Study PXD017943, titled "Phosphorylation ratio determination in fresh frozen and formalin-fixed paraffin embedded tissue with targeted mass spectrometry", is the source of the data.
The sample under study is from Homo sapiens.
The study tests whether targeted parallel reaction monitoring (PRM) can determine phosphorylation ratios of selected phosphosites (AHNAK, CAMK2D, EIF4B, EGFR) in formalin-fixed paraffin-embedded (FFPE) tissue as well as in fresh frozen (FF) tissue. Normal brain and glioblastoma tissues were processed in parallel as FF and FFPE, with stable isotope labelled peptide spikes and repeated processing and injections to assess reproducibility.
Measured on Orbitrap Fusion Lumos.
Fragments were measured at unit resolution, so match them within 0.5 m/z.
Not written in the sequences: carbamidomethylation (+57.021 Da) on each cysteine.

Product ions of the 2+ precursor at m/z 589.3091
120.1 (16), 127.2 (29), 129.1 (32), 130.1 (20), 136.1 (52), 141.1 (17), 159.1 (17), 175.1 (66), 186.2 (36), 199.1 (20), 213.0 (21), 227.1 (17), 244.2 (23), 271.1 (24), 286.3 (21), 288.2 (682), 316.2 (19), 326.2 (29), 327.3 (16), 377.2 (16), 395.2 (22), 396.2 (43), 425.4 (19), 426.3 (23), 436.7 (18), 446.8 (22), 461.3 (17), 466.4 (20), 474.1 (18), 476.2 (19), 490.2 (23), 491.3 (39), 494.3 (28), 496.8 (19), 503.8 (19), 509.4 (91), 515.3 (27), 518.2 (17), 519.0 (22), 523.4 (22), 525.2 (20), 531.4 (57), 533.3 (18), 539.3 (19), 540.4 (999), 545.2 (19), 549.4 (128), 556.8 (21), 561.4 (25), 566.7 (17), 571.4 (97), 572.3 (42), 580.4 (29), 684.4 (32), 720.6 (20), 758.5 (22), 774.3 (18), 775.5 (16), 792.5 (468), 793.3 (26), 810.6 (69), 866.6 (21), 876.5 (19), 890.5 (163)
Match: KGT[Phospho]NNVVPIR
Probability: 80%
Observed mass: 1176.604 Da
Fragment assignments:
120.1 16 none
127.2 29 none
129.1 32 none
130.1 20 none
136.1 52 none
141.1 17 none
159.1 17 none
175.1 66 y1
186.2 36 b2
199.1 20 none
213.0 21 none
227.1 17 none
244.2 23 none
271.1 24 y2-17
286.3 21 none
288.2 682 y2
316.2 19 none
326.2 29 none
327.3 16 none
377.2 16 none
395.2 22 none
396.2 43 none
425.4 19 none
426.3 23 none
436.7 18 none
446.8 22 none
461.3 17 none
466.4 20 none
474.1 18 none
476.2 19 none
490.2 23 none
491.3 39 none
494.3 28 none
496.8 19 none
503.8 19 none
509.4 91 none
515.3 27 none
518.2 17 none
519.0 22 none
523.4 22 none
525.2 20 none
531.4 57 none
533.3 18 none
539.3 19 none
540.4 999 p-98^2
545.2 19 none
549.4 128 none
556.8 21 none
561.4 25 none
566.7 17 none
571.4 97 none
572.3 42 none
580.4 29 p-18^2
684.4 32 none
720.6 20 none
758.5 22 none
774.3 18 none
775.5 16 none
792.5 468 b8-98
793.3 26 none
810.6 69 none
866.6 21 none
876.5 19 none
890.5 163 b8